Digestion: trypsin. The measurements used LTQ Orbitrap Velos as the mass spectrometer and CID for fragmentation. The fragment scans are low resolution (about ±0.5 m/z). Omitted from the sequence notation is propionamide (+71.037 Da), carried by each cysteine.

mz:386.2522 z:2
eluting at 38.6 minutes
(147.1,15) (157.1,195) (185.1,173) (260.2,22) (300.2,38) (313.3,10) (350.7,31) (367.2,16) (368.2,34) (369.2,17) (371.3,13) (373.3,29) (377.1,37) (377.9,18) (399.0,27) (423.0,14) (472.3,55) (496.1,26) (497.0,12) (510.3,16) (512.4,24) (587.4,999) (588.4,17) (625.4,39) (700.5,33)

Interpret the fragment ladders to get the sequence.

The precursor ion (m/z 386.2522, charge 2+) has a neutral mass of 770.490 Da.

y series, C-terminal residue first, counted from water plus a proton (19.018):
y1 147.1: +128.1 = K/Q
y2 260.2: +113.1 = L/I
y3 373.3: +113.1 = L/I
y4 472.3: +99.0 = V
y5 587.4: +115.1 = D
y6 700.5: +113.1 = L/I
The last y ion falls 71.0 short of MH+, which corresponds to A

The b ladder begins at 1.007 (a proton) and is read from the N-terminus:
b2 185.1: +184.1 = a gap (could be A + L/I, or P + S, in either order)
b3 300.2: +115.1 = D
b5 512.4: +212.2 = a gap (could be D + P, or L/I + V, in either order)
b6 625.4: +113.0 = L/I
Taking water and the last b ion from MH+ leaves 128.1 = K/Q

The sequence assigned to this spectrum is ALDVILK, and its computed mass is 770.490 Da. Telling L from I or K from Q takes more than these masses.

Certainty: almost certain
Identified fragments: y1 = 147.1, y2 = 260.2, y3 = 373.3, y4 = 472.3, y5 = 587.4, y6 = 700.5, y6 2+ = 350.7, b2 = 185.1, b3 = 300.2, b5 = 512.4, b6 = 625.4, a2 = 157.1, y5 isotope = 588.4